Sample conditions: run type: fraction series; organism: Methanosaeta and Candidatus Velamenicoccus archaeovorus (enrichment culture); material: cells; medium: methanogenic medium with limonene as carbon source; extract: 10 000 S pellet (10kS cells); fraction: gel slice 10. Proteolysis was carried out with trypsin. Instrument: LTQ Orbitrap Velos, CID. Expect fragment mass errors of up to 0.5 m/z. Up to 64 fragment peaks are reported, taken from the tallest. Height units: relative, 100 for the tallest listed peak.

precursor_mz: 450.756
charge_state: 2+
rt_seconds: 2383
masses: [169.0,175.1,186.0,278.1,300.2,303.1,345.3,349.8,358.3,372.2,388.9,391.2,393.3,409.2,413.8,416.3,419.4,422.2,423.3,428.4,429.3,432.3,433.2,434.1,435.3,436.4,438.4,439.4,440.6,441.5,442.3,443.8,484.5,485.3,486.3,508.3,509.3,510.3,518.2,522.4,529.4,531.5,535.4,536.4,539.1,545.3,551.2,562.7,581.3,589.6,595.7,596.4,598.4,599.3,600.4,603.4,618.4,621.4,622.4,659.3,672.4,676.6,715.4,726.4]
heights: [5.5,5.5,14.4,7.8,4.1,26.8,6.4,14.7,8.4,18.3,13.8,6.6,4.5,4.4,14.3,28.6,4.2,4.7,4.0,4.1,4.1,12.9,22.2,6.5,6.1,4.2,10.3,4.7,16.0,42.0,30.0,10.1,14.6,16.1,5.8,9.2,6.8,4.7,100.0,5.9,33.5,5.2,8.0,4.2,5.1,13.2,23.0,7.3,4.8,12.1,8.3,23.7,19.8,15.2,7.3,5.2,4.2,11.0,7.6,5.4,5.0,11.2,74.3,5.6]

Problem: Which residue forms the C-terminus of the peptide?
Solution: Residue: arginine (R).

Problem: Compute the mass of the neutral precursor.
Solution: Multiplying (m/z − 1.00728) by 2 gives a neutral mass of 899.497 Da.

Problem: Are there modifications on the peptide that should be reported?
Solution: No, there is none to report.

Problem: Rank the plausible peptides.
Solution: GQWIIGAR
Confidence in the match: firm

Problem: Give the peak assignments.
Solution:
| m/z | ion |
|---|---|
| 175.1 | y1 |
| 186.0 | b2 |
| 303.1 | y3 |
| 358.3 | y6(2+) |
| 372.2 | b3 |
| 416.3 | y4 |
| 422.2 | y7(2+) |
| 441.5 | prec-H2O(2+) |
| 485.3 | b4 |
| 486.3 | b4 isotope |
| 529.4 | y5 |
| 581.3 | b5-NH3 |
| 598.4 | b5 |
| 715.4 | y6 |
| 726.4 | b7 |

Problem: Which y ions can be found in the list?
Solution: y1, y3, y4, y5, y6 and y7.

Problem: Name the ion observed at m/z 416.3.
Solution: It is y4 at m/z 416.3: the last 4 residues (IGAR), charge 1+.

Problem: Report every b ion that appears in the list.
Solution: b2, b3, b4, b5 and b7.

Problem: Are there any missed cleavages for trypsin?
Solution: Zero.